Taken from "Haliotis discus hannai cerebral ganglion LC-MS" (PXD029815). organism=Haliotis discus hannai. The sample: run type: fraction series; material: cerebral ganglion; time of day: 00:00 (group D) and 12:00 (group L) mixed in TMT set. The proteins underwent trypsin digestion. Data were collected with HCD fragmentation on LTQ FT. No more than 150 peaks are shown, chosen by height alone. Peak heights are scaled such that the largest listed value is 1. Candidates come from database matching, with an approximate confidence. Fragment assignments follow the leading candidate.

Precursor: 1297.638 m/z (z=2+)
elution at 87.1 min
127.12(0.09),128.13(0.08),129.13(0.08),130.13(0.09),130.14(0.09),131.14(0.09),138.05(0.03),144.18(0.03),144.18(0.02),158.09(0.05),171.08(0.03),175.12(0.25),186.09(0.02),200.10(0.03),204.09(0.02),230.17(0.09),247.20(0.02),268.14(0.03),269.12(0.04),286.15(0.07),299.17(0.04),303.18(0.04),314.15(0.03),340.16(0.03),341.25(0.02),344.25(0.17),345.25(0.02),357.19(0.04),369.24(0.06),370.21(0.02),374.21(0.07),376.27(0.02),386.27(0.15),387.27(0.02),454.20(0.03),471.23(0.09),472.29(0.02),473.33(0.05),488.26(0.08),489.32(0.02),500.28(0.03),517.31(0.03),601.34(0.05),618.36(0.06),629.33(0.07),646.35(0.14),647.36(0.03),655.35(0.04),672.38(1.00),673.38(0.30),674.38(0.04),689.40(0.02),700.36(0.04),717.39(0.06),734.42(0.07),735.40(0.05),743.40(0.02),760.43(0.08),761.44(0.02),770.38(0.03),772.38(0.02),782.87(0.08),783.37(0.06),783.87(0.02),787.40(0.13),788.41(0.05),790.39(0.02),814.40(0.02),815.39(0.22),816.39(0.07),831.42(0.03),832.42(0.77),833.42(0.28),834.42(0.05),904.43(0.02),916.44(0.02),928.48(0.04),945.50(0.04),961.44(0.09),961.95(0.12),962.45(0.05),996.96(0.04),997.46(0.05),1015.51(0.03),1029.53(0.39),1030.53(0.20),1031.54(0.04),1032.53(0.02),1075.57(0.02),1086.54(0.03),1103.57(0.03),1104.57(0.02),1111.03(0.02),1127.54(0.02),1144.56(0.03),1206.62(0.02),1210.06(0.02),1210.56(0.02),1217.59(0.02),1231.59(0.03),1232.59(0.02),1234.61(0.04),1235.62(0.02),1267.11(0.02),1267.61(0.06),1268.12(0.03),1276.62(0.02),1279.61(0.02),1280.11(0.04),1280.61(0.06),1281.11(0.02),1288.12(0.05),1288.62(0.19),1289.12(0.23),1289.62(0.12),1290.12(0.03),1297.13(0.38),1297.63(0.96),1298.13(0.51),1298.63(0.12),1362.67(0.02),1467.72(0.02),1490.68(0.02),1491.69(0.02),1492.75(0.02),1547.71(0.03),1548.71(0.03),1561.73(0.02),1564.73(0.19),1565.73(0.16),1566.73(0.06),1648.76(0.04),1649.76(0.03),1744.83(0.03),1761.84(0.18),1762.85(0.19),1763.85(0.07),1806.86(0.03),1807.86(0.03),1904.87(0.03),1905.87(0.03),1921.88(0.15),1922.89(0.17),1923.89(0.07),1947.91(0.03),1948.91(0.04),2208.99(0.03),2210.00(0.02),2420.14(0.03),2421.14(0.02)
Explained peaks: 175.12 [y1 +R], 303.18 [y2 +Q], 374.21 [y3 +A], 488.26 [y4 +N], 601.34 [y5 +I], 672.38 [y6 +A], 787.40 [y7 +D], 916.44 [y8 +E], 1029.53 [y9 +L], 1144.56 [y10 +D], 1231.59 [y11 +S], 1490.68 [y13 +MQ], 1561.73 [y14 +A], 1648.76 [y15 +S], 1761.84 [y16 +I], 1947.91 [y18 +AD], 386.27 [b1 +(+229.16)-R], 517.31 [b2 +M], 646.35 [b3 +E], 717.39 [b4 +A], 832.42 [b5 +D], 945.50 [b6 +I], 1103.57 [b8 +SA], 1234.61 [b9 +M], 1362.67 [b10 +Q], 1564.73 [b12 +SD], 782.87 [b12^2+], 1806.86 [b14 +LE], 1921.88 [b15 +D], 961.44 [b15^2+], 996.96 [b16^2+ +A], 158.09 [y1-17], 286.15 [y2-17], 357.19 [y3-17], 471.23 [y4-17], 655.35 [y6-17], 770.38 [y7-17], 1127.54 [y10-17], 1744.83 [y16-17], 500.28 [b2-17], 629.33 [b3-17], 700.36 [b4-17], 814.40 [b5-18], 815.39 [b5-17], 928.48 [b6-17], 1015.51 [b7-17], 1086.54 [b8-17], 1217.59 [b9-17], 1547.71 [b12-17], 1904.87 [b15-17], 489.32 [a2], 618.36 [a3], 689.40 [a4], 1075.57 [a8], 1206.62 [a9], 1288.12 [p-18^2+], 1288.62 [p-17^2+], 1297.13 [p^2+], 186.09 [NA internal], 200.10 [AQ internal], 299.17 [AIN internal], 314.15 [NAQ internal], 370.21 [AINA internal], 230.17 [cleaved tag], 127.12 [reporter], 128.13 [reporter], 129.13 [reporter], 130.13 [reporter], 130.14 [reporter], 131.14 [reporter], 387.27 [b1 isotope], 647.36 [b3 isotope], 673.38 [y6 isotope], 674.38 [y6 2nd isotope], 783.37 [b12^2+ isotope], 783.87 [b12^2+ 2nd isotope], 788.41 [y7 isotope], 816.39 [b5-17 isotope], 833.42 [b5 isotope], 834.42 [b5 2nd isotope], 961.95 [b15^2+ isotope], 962.45 [b15^2+ 2nd isotope], 997.46 [b16^2+ isotope], 1030.53 [y9 isotope], 1031.54 [y9 2nd isotope], 1032.53 [y9 3rd isotope], 1104.57 [b8 isotope], 1232.59 [y11 isotope], 1235.62 [b9 isotope], 1289.12 [p-17^2+ isotope], 1289.62 [p-17^2+ 2nd isotope], 1290.12 [p-17^2+ 3rd isotope], 1297.63 [p^2+ isotope], 1298.13 [p^2+ 2nd isotope], 1298.63 [p^2+ 3rd isotope], 1491.69 [y13 isotope], 1548.71 [b12-17 isotope], 1565.73 [b12 isotope], 1566.73 [b12 2nd isotope], 1649.76 [y15 isotope], 1762.85 [y16 isotope], 1763.85 [y16 2nd isotope], 1807.86 [b14 isotope], 1905.87 [b15-17 isotope], 1922.89 [b15 isotope], 1923.89 [b15 2nd isotope], 1948.91 [y18 isotope]
Interpretation: (+229.16)-RMEADISAMQSDLEDAINAQR picked at isotope +1
Match probability: 99%
Elemental formula: C102[13C]4H178N31[15N]O39S2
Calculated monoisotopic mass: 2592.2475 Da
Intensity explained: 88%
Bonds covered: 20 of 20
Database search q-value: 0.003
Protein match: Paramyosin (A0A286QYA2)
Observed mass: 2593.261 Da (M+1 peak)
Order taken from the database: none